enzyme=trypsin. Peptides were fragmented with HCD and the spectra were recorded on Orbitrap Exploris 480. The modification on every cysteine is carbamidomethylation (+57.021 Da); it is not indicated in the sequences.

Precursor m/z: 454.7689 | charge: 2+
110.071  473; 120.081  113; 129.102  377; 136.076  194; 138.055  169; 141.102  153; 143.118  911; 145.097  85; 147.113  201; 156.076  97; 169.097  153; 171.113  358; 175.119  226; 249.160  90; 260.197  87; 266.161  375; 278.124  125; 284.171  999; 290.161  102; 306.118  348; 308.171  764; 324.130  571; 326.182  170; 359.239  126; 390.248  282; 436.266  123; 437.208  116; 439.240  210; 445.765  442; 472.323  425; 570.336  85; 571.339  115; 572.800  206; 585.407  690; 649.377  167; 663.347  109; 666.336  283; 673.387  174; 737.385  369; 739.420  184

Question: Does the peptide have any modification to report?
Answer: No, none.

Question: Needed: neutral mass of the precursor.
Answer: Mass (neutral) 907.523 Da, computed as (m/z − 1.00728) × 2.

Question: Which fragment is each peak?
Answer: y1 175.119 | y3 359.239 | y4 472.323 | y5 585.407 | b3 324.130 | b3-H2O 306.118 | prec-H2O²⁺ 445.765 | immonium H 110.071

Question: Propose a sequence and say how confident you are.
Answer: HDALLLAR
Probability: 0.99

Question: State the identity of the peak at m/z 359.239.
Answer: For m/z 359.239, the assignment is y3: the last 3 residues (LAR), charge 1+.

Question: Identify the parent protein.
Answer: Probable DNA-binding protein (TT_C1169, Q72IG3, Thermus thermophilus), residues 98 to 105.

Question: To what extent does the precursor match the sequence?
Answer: m/z (calc) = 454.7693; error = -0.8 ppm.